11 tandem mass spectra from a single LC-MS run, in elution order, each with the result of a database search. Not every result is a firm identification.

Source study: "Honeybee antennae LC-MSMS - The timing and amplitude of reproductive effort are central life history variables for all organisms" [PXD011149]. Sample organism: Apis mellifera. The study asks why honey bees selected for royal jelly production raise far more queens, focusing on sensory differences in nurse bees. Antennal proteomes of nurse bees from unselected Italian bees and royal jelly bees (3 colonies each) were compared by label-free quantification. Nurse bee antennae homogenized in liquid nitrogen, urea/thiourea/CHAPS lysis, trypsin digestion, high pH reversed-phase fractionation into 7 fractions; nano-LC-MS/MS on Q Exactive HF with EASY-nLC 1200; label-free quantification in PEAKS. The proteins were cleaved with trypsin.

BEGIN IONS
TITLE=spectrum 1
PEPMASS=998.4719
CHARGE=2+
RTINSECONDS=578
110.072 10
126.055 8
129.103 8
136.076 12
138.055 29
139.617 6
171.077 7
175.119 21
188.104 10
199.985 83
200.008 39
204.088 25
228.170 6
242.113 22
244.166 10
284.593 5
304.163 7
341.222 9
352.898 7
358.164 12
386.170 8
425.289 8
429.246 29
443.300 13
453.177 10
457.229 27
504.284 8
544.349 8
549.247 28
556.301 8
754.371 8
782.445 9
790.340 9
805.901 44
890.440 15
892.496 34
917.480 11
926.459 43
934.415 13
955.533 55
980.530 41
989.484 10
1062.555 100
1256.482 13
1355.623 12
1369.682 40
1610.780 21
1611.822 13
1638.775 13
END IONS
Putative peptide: not identified

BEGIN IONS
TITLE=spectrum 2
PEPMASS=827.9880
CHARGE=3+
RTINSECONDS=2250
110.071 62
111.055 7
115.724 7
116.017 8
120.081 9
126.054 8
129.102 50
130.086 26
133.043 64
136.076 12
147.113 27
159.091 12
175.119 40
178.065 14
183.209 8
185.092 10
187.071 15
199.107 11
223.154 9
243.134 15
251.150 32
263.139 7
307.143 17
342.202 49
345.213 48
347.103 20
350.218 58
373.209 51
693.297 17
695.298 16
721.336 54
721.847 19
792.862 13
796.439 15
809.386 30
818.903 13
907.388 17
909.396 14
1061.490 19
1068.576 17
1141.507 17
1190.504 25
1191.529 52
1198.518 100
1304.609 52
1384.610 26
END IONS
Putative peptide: ADC(+57.02)C(+57.02)C(+57.02)TMGAAWGPHC(+57.02)EIC(+57.02)PTK
Certainty: 90%
Precursor mass error: -1.6 ppm; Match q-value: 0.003
What each peak is: imm(H) = 110.071, y1-H2O = 129.102, y1-NH3 = 130.086, imm(C(cam)) = 133.043, y1 = 147.113, imm(W) = 159.091, b2 = 187.071, y3 = 345.213, b3 = 347.103, y7 = 907.388, y9 = 1141.507, y10 = 1198.518, y11 = 1384.610

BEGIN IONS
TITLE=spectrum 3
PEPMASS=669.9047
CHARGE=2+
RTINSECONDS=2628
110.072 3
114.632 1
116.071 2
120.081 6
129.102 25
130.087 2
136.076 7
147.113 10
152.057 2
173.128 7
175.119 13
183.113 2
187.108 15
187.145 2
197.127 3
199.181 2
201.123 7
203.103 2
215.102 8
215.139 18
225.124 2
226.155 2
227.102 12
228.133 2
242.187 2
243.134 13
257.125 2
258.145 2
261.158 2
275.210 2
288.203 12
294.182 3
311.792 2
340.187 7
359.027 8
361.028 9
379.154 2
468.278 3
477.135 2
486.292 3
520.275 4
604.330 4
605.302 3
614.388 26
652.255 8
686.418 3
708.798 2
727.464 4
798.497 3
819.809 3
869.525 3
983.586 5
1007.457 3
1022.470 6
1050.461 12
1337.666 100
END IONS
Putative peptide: ELLNAAIPELKK
Certainty: 95%
Precursor mass error: +2.2 ppm; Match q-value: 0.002
What each peak is: y1-H2O = 129.102, y1-NH3 = 130.087, y1 = 147.113, a2 = 215.139, b2-H2O = 225.124, b2 = 243.134, y2 = 275.210, y5 = 614.388, y6 = 727.464, y7 = 798.497, y9 = 983.586

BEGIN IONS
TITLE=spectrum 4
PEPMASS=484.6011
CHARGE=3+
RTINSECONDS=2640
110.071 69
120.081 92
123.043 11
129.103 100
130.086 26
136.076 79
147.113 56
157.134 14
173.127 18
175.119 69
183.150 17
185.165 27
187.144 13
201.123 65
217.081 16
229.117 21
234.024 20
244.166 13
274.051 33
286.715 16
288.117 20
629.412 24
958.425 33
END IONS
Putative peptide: unidentified

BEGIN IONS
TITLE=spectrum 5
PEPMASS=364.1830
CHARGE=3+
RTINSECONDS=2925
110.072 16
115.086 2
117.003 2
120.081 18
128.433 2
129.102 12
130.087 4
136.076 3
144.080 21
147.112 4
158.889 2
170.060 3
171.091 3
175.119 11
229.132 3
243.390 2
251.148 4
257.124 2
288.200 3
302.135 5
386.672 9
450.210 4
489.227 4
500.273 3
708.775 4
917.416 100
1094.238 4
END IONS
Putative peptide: none found

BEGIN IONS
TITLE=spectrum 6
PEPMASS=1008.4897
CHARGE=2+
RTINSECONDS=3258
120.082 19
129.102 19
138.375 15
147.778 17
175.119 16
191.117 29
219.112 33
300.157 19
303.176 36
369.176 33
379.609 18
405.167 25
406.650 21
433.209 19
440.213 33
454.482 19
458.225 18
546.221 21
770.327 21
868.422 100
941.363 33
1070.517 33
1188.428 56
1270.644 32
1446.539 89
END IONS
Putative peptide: AFVDAQNSITTPYLTSC(+57.02)K
Certainty: 90%
Precursor mass error: -1.1 ppm; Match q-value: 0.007
What each peak is: imm(F) = 120.082, y1-H2O = 129.102, a2 = 191.117, b2 = 219.112, internal TTP = 300.157, b4 = 433.209, y7 = 868.422, y9 = 1070.517, y11 = 1270.644

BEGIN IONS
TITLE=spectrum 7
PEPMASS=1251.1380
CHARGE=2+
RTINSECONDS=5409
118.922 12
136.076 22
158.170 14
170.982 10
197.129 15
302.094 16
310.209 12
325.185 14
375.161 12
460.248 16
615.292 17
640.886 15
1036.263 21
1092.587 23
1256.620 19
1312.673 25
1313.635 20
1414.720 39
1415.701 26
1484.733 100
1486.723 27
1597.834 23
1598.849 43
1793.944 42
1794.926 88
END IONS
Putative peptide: LGTAYSDPVIATGYGAYMATPILR
Certainty: 60%
What each peak is: imm(Y) = 136.076, internal PVI = 310.209, b4-H2O = 325.185, y10 = 1092.587, y12 = 1312.673, y14 = 1484.733, y15 = 1597.834, y15 M+1 = 1598.849, y17 = 1793.944

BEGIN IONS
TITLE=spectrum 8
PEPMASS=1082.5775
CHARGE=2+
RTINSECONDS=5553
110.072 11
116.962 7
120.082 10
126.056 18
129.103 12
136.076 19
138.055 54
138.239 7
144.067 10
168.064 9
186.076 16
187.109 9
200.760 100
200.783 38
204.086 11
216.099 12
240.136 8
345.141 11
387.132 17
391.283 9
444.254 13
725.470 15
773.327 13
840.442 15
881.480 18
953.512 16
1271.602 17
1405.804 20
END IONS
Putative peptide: no confident match

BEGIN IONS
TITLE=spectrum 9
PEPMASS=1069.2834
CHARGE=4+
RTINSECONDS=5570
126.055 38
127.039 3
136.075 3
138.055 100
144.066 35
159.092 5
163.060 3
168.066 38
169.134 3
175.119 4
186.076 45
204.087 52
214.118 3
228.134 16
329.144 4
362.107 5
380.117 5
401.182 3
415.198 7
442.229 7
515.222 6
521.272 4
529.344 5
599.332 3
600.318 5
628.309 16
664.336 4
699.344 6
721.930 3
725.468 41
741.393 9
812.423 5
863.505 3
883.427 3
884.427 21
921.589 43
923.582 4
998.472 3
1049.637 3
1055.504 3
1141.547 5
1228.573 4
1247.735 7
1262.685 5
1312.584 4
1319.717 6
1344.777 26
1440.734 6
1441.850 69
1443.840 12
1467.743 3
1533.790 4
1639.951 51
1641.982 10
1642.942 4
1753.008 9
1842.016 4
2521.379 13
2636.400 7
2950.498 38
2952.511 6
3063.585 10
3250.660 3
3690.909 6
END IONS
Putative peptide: unknown

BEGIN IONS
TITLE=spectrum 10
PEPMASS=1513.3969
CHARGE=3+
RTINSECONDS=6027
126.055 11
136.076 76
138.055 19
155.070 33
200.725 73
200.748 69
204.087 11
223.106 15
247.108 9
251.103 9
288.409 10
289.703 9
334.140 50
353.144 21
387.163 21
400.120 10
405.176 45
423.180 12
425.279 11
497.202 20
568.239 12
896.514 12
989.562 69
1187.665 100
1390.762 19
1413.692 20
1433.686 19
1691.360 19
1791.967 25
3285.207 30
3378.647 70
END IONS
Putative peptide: unidentified

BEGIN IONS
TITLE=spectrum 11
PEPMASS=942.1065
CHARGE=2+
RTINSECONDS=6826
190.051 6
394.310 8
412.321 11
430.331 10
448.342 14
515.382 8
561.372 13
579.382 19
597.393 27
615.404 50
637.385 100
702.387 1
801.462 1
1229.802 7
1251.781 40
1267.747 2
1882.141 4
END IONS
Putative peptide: unassigned